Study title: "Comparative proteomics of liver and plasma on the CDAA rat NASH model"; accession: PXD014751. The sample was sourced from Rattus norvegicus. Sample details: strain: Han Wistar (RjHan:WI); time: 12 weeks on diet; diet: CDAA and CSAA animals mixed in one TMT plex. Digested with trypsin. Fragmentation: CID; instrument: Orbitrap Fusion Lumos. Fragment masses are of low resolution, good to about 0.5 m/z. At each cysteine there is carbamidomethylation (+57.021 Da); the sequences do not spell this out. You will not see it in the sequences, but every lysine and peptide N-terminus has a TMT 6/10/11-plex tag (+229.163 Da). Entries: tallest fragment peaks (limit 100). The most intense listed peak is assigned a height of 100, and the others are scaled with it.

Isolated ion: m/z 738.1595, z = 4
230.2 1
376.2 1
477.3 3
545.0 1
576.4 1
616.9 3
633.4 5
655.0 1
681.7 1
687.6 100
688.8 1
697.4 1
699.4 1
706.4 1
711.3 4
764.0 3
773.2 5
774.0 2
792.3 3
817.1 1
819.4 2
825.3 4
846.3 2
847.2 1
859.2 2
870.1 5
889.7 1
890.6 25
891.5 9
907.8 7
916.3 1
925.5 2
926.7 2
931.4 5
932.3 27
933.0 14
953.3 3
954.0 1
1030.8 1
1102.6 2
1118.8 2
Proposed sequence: IASGRPYNPSMSKPDAWGVTK, 99%
Monoisotopic mass: 2948.6151 Da; Error: -2.1 ppm; Neutral mass: 2948.609 Da; Order taken from the database: A2-R5, P6-N8, P9-K13, P14-D15, A16-W17, G18-V19, T20-K21
Interpreted peaks: 477.3 (y2), 633.4 (y4), 890.6 (y6), 1102.6 (y8), 931.4 (y13 2+), 1118.8 (y16 2+), 870.1 (y20 3+), 687.6 (b15 3+), 773.2 (b17 3+), 891.5 (y6 isotope)